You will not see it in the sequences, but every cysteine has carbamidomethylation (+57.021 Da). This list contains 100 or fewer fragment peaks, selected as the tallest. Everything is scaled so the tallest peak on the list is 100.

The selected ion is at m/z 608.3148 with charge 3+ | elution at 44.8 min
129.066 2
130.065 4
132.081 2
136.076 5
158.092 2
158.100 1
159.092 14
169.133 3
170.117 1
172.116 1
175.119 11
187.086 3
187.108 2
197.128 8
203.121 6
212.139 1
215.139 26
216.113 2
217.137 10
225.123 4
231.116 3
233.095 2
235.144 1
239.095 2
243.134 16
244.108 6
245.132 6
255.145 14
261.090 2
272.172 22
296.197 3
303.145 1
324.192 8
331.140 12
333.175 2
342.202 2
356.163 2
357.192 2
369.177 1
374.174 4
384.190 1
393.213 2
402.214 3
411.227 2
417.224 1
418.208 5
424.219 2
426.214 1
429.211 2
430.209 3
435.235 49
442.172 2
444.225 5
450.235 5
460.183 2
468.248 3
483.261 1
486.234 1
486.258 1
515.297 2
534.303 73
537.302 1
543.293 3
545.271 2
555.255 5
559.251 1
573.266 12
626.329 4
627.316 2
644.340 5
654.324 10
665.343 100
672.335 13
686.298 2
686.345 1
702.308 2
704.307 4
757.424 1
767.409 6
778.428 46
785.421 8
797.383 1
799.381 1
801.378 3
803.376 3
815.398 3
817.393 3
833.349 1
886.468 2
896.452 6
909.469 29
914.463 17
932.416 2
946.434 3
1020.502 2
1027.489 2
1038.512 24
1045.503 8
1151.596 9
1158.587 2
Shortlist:
1. EIVSGWLEMLMVYPR: very high
Modified residues: none | Molecular formula: C84H131N19O22S2 | Calculated mass: 1821.9157 Da | From protein: Myosin phosphatase Rho-interacting protein (MPRIP, Q6WCQ1) | Residues: 136-150 | Species: Homo sapiens | Observed mass: 1821.923 Da | Order not fixed by the main ion series: E1-I2, S4-G5
Annotated peaks: immonium Y = 136.08 | y1-NH3 = 158.09 | immonium W = 159.09 | y1 = 175.12 | int VS = 187.11 | int MV-CO = 203.12 | a2 = 215.14 | int GW-CO = 216.11 | int ML-CO = 217.14 | b2-H2O = 225.12 | int MV = 231.12 | int EM-CO = 233.10 | b2 = 243.13 | int GW = 244.11 | int ML = 245.13 | y2-NH3 = 255.15 | int EM = 261.09 | y2 = 272.17 | b3-H2O = 324.19 | int SGW = 331.14 | y5++ = 333.18 | b3 = 342.20 | int LEM-H2O = 356.16 | int GWL = 357.19 | int LEM = 374.17 | b4-H2O = 411.23 | y3-H2O = 417.22 | y3-NH3 = 418.21 | int WLE = 429.21 | int VSGW = 430.21 | y3 = 435.24 | int SGWL = 444.23 | b5-H2O = 468.25 | int GWLE = 486.23 | b5 = 486.26 | y4 = 534.30 | a6 = 644.34 | b6-H2O = 654.32 | y5 = 665.34 | b6 = 672.34 | a7 = 757.42 | b7-H2O = 767.41 | y6 = 778.43 | b7 = 785.42 | a8 = 886.47 | b8-H2O = 896.45 | y7 = 909.47 | b8 = 914.46 | y8-H2O = 1020.50 | b9-H2O = 1027.49 | y8 = 1038.51 | b9 = 1045.50 | y9 = 1151.60 | b10 = 1158.59

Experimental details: The sample was sourced from Homo sapiens. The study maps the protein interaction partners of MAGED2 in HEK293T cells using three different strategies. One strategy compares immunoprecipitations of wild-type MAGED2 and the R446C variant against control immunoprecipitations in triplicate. The sample: strain: HEK293T; material: cells; treatment: control immunoprecipitation. Digestion protease: trypsin. Peptide fragmentation: HCD.